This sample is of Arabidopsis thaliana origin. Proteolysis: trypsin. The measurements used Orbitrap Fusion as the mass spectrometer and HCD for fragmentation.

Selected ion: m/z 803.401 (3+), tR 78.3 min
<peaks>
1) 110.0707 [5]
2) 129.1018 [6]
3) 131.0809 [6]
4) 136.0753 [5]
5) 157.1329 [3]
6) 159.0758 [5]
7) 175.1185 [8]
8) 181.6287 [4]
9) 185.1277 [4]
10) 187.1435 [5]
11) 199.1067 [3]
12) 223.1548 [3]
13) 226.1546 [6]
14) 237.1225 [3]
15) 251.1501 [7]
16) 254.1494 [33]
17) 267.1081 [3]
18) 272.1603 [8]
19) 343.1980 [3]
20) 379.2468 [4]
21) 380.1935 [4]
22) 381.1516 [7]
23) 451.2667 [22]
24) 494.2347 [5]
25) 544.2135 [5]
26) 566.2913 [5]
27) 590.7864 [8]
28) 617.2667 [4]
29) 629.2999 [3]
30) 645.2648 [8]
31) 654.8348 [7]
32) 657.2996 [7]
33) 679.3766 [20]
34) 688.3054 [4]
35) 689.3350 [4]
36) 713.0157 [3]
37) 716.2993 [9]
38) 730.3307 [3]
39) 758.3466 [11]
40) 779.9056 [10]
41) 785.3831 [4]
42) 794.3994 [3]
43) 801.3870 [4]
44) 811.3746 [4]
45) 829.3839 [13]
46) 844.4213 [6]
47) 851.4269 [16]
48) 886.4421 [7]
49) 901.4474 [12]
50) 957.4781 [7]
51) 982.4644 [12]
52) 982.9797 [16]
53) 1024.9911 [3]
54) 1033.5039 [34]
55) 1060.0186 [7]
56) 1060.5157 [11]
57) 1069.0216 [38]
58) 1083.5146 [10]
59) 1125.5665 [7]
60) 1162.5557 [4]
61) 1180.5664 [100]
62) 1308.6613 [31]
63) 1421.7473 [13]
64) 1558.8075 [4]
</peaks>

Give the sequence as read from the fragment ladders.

Precursor (3+) at m/z 803.401: neutral mass 2407.181 Da.

From a start of water plus a proton (19.018), the y ions read from the C-terminal end:
y1 175.1185: +156.1007 = R
y3 451.2667: +276.1482 = a gap that fits L/I + Y (order open)
y4 566.2913: +115.0246 = D
y5 679.3766: +113.0853 = L/I
y6 794.3994: +115.0228 = D
y7 851.4269: +57.0275 = G
y8 982.4644: +131.0375 = M
y9 1083.5146: +101.0502 = T
y10 1180.5664: +97.0518 = P
y11 1308.6613: +128.0949 = K
y12 1421.7473: +113.0860 = L/I
y13 1558.8075: +137.0602 = H
MH+ exceeds the last y ion by 849.38, corresponding to an unread stretch

b ladder, starting at 1.007 for a proton, read from the N-terminus:
b2 159.0758: +158.0685 = a gap that fits A + S, or G + T (order open)
b3 272.1603: +113.0845 = L/I
b4 343.1980: +71.0377 = A

Across the two ladders, b 343.1980 to the complement of y 1558.8075: 507.19 = an unread stretch

Putting the steps together: [gap 158.0685]LA[gap 507.19]HLKPTMGDLD[gap 276.1482]R. This is not a full sequence. Read L as L or I.

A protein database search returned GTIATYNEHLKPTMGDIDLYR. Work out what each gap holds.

GT accounts for the 158.0685 gap (calc. 158.069).
TYNE accounts for the 507.19 gap (calc. 507.197).
LY accounts for the 276.1482 gap (calc. 276.147).
Calculated mass 2407.184 Da; observed 2407.181 Da.

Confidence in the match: 99%
Fragment ions: y10 = 1180.5664, y18²⁺ = 1069.0216, y17²⁺ = 1033.5039, b3-H2O = 254.1494, y11 = 1308.6613, y3 = 451.2667, y5 = 679.3766, y7 = 851.4269, y16²⁺ = 982.9797, y12 = 1421.7473, y15²⁺ = 901.4474, y8 = 982.4644, y18-NH3²⁺ = 1060.5157, y9 = 1083.5146, y13²⁺ = 779.9056, y1 = 175.1185, y10²⁺ = 590.7864, b3 = 272.1603, internal HL = 251.1501, internal NEH = 381.1516, y19²⁺ = 1125.5665, y11²⁺ = 654.8348, y18-H2O²⁺ = 1060.0186, a2 = 131.0809, y14²⁺ = 844.4213, internal KP = 226.1546, y4 = 566.2913, b9²⁺ = 494.2347, b2 = 159.0758, Imm-Y = 136.0753, internal YNEH = 544.2135, Imm-H = 110.0707, internal HLK = 379.2468, y10-H2O = 1162.5557, y13 = 1558.8075, internal IA = 185.1277, internal EHL = 380.1935, b4 = 343.1980, y17-NH3²⁺ = 1024.9911, internal HL-CO = 223.1548, y18³⁺ = 713.0157, internal IA-CO = 157.1329, y6 = 794.3994, internal PT = 199.1067, internal EH = 267.1081